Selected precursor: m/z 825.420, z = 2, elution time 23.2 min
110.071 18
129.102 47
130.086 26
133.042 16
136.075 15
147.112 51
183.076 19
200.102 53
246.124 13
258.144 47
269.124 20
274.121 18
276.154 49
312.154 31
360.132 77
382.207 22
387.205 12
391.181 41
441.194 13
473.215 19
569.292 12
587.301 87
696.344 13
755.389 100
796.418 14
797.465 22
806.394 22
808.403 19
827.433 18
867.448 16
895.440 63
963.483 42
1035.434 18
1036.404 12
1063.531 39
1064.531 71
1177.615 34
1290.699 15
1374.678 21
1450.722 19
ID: AQC(+57.02)LLTHAPAPVDEK (very high, 99%)
Modified residues: carbamidomethylation on C3; Elemental formula: C71H116N20O23S; Share of listed intensity explained: 86%; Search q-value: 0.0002; Neutral mass: 1648.825 Da
Assignments: 147.112: y1, 276.154: y2, 391.181: y3, 587.301: y5, 755.389: y7, 963.483: y9, 1064.531: y10, 1177.615: y11, 1290.699: y12, 1450.722: y13, 200.102: b2, 360.132: b3, 473.215: b4, 895.440: b8, 1063.531: b10, 1374.678: b13, 129.102: y1-H2O, 130.086: y1-NH3, 258.144: y2-H2O, 569.292: y5-H2O, 183.076: b2-NH3, 806.394: b7-H2O, 867.448: a8, 246.124: internal-C(+57.02)L-CO, 274.121: internal-C(+57.02)L, 312.154: internal-PVD, 387.205: internal-C(+57.02)LL, 441.194: internal-PVDE, 110.071: immonium H, 133.042: immonium C(cam)

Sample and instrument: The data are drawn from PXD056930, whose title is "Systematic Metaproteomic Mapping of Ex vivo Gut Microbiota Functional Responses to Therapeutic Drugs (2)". Protease: trypsin. The measurements used Orbitrap Exploris 480 as the mass spectrometer and HCD for fragmentation.